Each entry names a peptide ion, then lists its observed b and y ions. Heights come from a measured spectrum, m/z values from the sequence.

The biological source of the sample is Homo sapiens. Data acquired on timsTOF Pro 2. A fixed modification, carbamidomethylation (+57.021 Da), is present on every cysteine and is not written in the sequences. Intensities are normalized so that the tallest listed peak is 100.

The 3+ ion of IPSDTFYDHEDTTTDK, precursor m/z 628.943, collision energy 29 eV
m/z: 363.187; Int: 18 [y3+],
m/z: 464.235; Int: 20 [y4+],
m/z: 473.709; Int: 8 [y8++],
m/z: 531.223; Int: 20 [y9++],
m/z: 538.738; Int: 16 [b9++],
m/z: 565.283; Int: 17 [y5+],
m/z: 603.259; Int: 23 [b10++],
m/z: 680.310; Int: 14 [y6+],
m/z: 686.289; Int: 22 [y11++],
m/z: 711.296; Int: 12 [b12++],
m/z: 736.812; Int: 23 [y12++],
m/z: 794.326; Int: 22 [y13++],
m/z: 809.352; Int: 3 [y7+],
m/z: 837.842; Int: 28 [y14++],
m/z: 869.858; Int: 17 [b15++],
m/z: 886.368; Int: 100 [y15++],
m/z: 939.409; Int: 10 [b8+],
m/z: 946.411; Int: 12 [y8+],
m/z: 1061.438; Int: 16 [y9+],
m/z: 1472.618; Int: 12 [y12+]

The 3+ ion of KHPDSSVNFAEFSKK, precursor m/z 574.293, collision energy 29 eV
m/z: 266.161; Int: 98 [b2+],
m/z: 428.732; Int: 79 [y7++],
m/z: 509.308; Int: 59 [y4+],
m/z: 638.351; Int: 30 [y5+],
m/z: 652.305; Int: 13 [b6+],
m/z: 709.388; Int: 70 [y6+],
m/z: 728.359; Int: 100 [y13++],
m/z: 751.373; Int: 28 [b7+],
m/z: 856.456; Int: 80 [y7+],
m/z: 865.416; Int: 33 [b8+],
m/z: 1358.659; Int: 33 [y12+]

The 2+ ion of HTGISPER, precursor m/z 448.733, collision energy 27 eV
m/z: 239.114; Int: 26 [b2+],
m/z: 296.135; Int: 12 [b3+],
m/z: 401.214; Int: 11 [y3+],
m/z: 409.219; Int: 15 [b4+],
m/z: 488.246; Int: 16 [y4+],
m/z: 496.251; Int: 9 [b5+],
m/z: 601.330; Int: 10 [y5+],
m/z: 658.352; Int: 100 [y6+],
m/z: 722.347; Int: 11 [b7+],
m/z: 759.400; Int: 82 [y7+]

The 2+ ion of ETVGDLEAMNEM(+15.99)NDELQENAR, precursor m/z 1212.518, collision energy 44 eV
m/z: 360.199; Int: 100 [y3+],
m/z: 489.242; Int: 38 [y4+],
m/z: 617.300; Int: 67 [y5+],
m/z: 730.384; Int: 51 [y6+],
m/z: 815.378; Int: 29 [b8+],
m/z: 859.427; Int: 82 [y7+],
m/z: 1088.497; Int: 30 [y9+],
m/z: 1336.540; Int: 29 [b12+],
m/z: 1680.695; Int: 56 [y14+]

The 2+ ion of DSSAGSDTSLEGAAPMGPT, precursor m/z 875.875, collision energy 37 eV
m/z: 217.118; Int: 30 [y2+],
m/z: 274.140; Int: 13 [y3+],
m/z: 290.098; Int: 36 [b3+],
m/z: 361.135; Int: 18 [b4+],
m/z: 405.180; Int: 37 [y4+],
m/z: 502.233; Int: 100 [y5+],
m/z: 505.189; Int: 8 [b6+],
m/z: 573.270; Int: 35 [y6+],
m/z: 620.216; Int: 15 [b7+],
m/z: 644.307; Int: 28 [y7+],
m/z: 701.329; Int: 22 [y8+],
m/z: 721.263; Int: 30 [b8+],
m/z: 808.296; Int: 59 [b9+],
m/z: 830.371; Int: 15 [y9+],
m/z: 921.380; Int: 15 [b10+],
m/z: 943.455; Int: 17 [y10+],
m/z: 1030.487; Int: 49 [y11+],
m/z: 1050.422; Int: 18 [b11+],
m/z: 1178.481; Int: 10 [b13+],
m/z: 1249.518; Int: 17 [b14+],
m/z: 1477.611; Int: 28 [b16+],
m/z: 1534.633; Int: 16 [b17+]

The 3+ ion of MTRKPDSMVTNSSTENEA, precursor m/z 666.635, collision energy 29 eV
m/z: 333.140; Int: 10 [y3+],
m/z: 365.189; Int: 33 [b6++],
m/z: 389.197; Int: 21 [b3+],
m/z: 462.183; Int: 5 [y4+],
m/z: 474.225; Int: 28 [b8++],
m/z: 517.292; Int: 12 [b4+],
m/z: 523.760; Int: 26 [b9++],
m/z: 563.231; Int: 27 [y5+],
m/z: 574.284; Int: 59 [b10++],
m/z: 631.305; Int: 25 [b11++],
m/z: 650.263; Int: 23 [y6+],
m/z: 674.821; Int: 22 [b12++],
m/z: 718.337; Int: 44 [b13++],
m/z: 729.371; Int: 32 [b6+],
m/z: 768.861; Int: 72 [b14++],
m/z: 816.403; Int: 24 [b7+],
m/z: 833.382; Int: 100 [b15++],
m/z: 883.405; Int: 9 [y16++],
m/z: 890.404; Int: 72 [b16++],
m/z: 933.929; Int: 44 [y17++],
m/z: 952.385; Int: 19 [y9+],
m/z: 954.925; Int: 22 [b17++]

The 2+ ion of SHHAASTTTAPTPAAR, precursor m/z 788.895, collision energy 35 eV
m/z: 362.157; Int: 83 [b3+],
m/z: 414.246; Int: 100 [y4+],
m/z: 433.194; Int: 89 [b4+],
m/z: 504.231; Int: 60 [b5+],
m/z: 612.346; Int: 59 [y6+],
m/z: 683.383; Int: 50 [y7+],
m/z: 784.431; Int: 85 [y8+],
m/z: 885.479; Int: 73 [y9+],
m/z: 894.406; Int: 29 [b9+],
m/z: 986.527; Int: 51 [y10+],
m/z: 1073.559; Int: 84 [y11+],
m/z: 1144.596; Int: 60 [y12+],
m/z: 1215.633; Int: 52 [y13+]

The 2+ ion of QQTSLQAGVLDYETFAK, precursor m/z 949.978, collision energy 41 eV
m/z: 218.150; Int: 86 [y2+],
m/z: 358.172; Int: 54 [b3+],
m/z: 445.204; Int: 24 [b4+],
m/z: 466.266; Int: 34 [y4+],
m/z: 558.288; Int: 60 [b5+],
m/z: 686.347; Int: 62 [b6+],
m/z: 757.384; Int: 58 [b7+],
m/z: 758.372; Int: 68 [y6+],
m/z: 873.399; Int: 56 [y7+],
m/z: 986.483; Int: 67 [y8+],
m/z: 1026.558; Int: 41 [b10+],
m/z: 1142.573; Int: 22 [y10+],
m/z: 1213.610; Int: 100 [y11+],
m/z: 1341.668; Int: 10 [y12+],
m/z: 1642.832; Int: 55 [y15+]

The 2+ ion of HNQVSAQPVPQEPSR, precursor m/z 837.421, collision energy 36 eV
m/z: 252.109; Int: 48 [b2+],
m/z: 359.204; Int: 97 [y3+],
m/z: 380.168; Int: 33 [b3+],
m/z: 479.236; Int: 84 [b4+],
m/z: 488.246; Int: 76 [y4+],
m/z: 637.305; Int: 37 [b6+],
m/z: 713.358; Int: 45 [y6+],
m/z: 765.364; Int: 58 [b7+],
m/z: 812.426; Int: 33 [y7+],
m/z: 909.479; Int: 100 [y8+],
m/z: 961.485; Int: 23 [b9+],
m/z: 1037.537; Int: 18 [y9+],
m/z: 1195.607; Int: 35 [y11+],
m/z: 1422.734; Int: 16 [y13+],
m/z: 1536.776; Int: 29 [y14+]

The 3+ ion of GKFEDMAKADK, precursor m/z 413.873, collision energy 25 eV
m/z: 262.140; Int: 49 [y2+],
m/z: 266.658; Int: 38 [y5++],
m/z: 333.177; Int: 54 [y3+],
m/z: 333.192; Int: 50 [b3+],
m/z: 389.692; Int: 43 [y7++],
m/z: 390.173; Int: 35 [b7++],
m/z: 454.213; Int: 31 [y8++],
m/z: 454.221; Int: 46 [b8++],
m/z: 461.272; Int: 63 [y4+],
m/z: 462.235; Int: 48 [b4+],
m/z: 527.747; Int: 100 [y9++],
m/z: 532.309; Int: 70 [y5+],
m/z: 547.253; Int: 7 [b10++],
m/z: 577.262; Int: 50 [b5+],
m/z: 591.795; Int: 28 [y10++],
m/z: 663.349; Int: 27 [y6+],
m/z: 708.302; Int: 13 [b6+],
m/z: 778.376; Int: 69 [y7+],
m/z: 779.339; Int: 31 [b7+],
m/z: 907.419; Int: 28 [y8+],
m/z: 907.434; Int: 27 [b8+],
m/z: 1054.487; Int: 14 [y9+]

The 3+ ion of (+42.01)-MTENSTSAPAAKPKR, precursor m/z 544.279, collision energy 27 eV
m/z: 275.106; Int: 49 [b2+],
m/z: 300.203; Int: 41 [y5++],
m/z: 384.248; Int: 40 [y7++],
m/z: 400.267; Int: 37 [y3+],
m/z: 404.149; Int: 19 [b3+],
m/z: 419.767; Int: 45 [y8++],
m/z: 463.283; Int: 29 [y9++],
m/z: 513.806; Int: 40 [y10++],
m/z: 518.192; Int: 25 [b4+],
m/z: 528.362; Int: 25 [y4+],
m/z: 557.322; Int: 80 [y11++],
m/z: 599.399; Int: 11 [y5+],
m/z: 605.224; Int: 12 [b5+],
m/z: 614.344; Int: 99 [y12++],
m/z: 670.436; Int: 23 [y6+],
m/z: 678.865; Int: 58 [y13++],
m/z: 706.271; Int: 22 [b6+],
m/z: 729.389; Int: 100 [y14++],
m/z: 767.489; Int: 31 [y7+],
m/z: 838.526; Int: 5 [y8+],
m/z: 925.558; Int: 20 [y9+],
m/z: 1026.605; Int: 27 [y10+],
m/z: 1227.680; Int: 25 [y12+]

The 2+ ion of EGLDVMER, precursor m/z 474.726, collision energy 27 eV
m/z: 300.155; Int: 9 [b3+],
m/z: 304.162; Int: 12 [y2+],
m/z: 415.182; Int: 7 [b4+],
m/z: 435.202; Int: 100 [y3+],
m/z: 514.251; Int: 7 [b5+],
m/z: 534.270; Int: 37 [y4+],
m/z: 645.291; Int: 5 [b6+],
m/z: 649.297; Int: 93 [y5+],
m/z: 762.381; Int: 19 [y6+],
m/z: 819.403; Int: 10 [y7+]

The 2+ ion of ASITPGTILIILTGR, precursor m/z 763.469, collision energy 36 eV
m/z: 272.160; Int: 46 [b3+],
m/z: 373.208; Int: 100 [b4+],
m/z: 446.272; Int: 32 [y4+],
m/z: 470.261; Int: 55 [b5+],
m/z: 527.282; Int: 17 [b6+],
m/z: 559.356; Int: 60 [y5+],
m/z: 672.440; Int: 51 [y6+],
m/z: 741.414; Int: 49 [b8+],
m/z: 785.524; Int: 58 [y7+],
m/z: 854.498; Int: 30 [b9+],
m/z: 898.608; Int: 75 [y8+],
m/z: 967.582; Int: 14 [b10+],
m/z: 999.656; Int: 36 [y9+],
m/z: 1056.678; Int: 55 [y10+],
m/z: 1080.666; Int: 16 [b11+],
m/z: 1153.730; Int: 86 [y11+],
m/z: 1254.778; Int: 34 [y12+]

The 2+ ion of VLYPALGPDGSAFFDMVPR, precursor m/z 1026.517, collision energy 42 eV
m/z: 213.160; Int: 58 [b2+],
m/z: 376.223; Int: 41 [b3+],
m/z: 473.276; Int: 55 [b4+],
m/z: 502.281; Int: 64 [y4+],
m/z: 544.313; Int: 41 [b5+],
m/z: 657.397; Int: 98 [b6+],
m/z: 714.419; Int: 100 [b7+],
m/z: 764.376; Int: 31 [y6+],
m/z: 926.498; Int: 45 [b9+],
m/z: 982.482; Int: 9 [y8+],
m/z: 1070.552; Int: 28 [b11+],
m/z: 1126.535; Int: 26 [y10+],
m/z: 1141.589; Int: 9 [b12+],
m/z: 1241.562; Int: 56 [y11+],
m/z: 1288.657; Int: 38 [b13+],
m/z: 1395.636; Int: 37 [y13+],
m/z: 1676.810; Int: 34 [y16+]